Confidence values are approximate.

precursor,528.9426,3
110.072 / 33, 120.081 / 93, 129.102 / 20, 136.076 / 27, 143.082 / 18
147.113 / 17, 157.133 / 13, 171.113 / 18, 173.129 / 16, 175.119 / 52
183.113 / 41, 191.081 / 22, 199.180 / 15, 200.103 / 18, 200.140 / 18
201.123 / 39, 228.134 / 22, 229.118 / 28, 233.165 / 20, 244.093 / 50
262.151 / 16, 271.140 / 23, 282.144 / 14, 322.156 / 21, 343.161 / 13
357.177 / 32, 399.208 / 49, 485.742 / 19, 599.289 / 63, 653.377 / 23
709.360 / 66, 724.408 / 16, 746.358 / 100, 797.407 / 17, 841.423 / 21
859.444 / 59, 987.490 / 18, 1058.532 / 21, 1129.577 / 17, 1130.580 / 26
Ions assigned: 110.072 immonium H; 120.081 immonium F; 143.082 internal AA; 171.113 internal VA; 175.119 y_1; 200.103 internal AQ; 200.140 internal QV-CO; 201.123 a_2; 228.134 internal QV; 229.118 b_2; 244.093 internal DQ; 262.151 y_2; 271.140 internal AAQ; 343.161 internal DQV; 357.177 b_3; 399.208 y_3; 485.742 y_8-NH3++; 599.289 y_5; 746.358 y_6; 841.423 y_7-H2O; 859.444 y_7; 1058.532 y_9; 1129.577 y_10
Candidate peptides:
1. LDQVAAQLFAEHSR - 0.99
Formula: C69H109N21O22
Calculated mass: 1583.8056 Da
Precursor mass error: +0.2 ppm
Matched intensity: 68%
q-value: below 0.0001
Precursor neutral mass: 1583.806 Da
Order taken from the database: L1-D2, A6-Q7, A10-E11

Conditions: Proteins were subjected to digestion with trypsin. Data acquired on Q Exactive.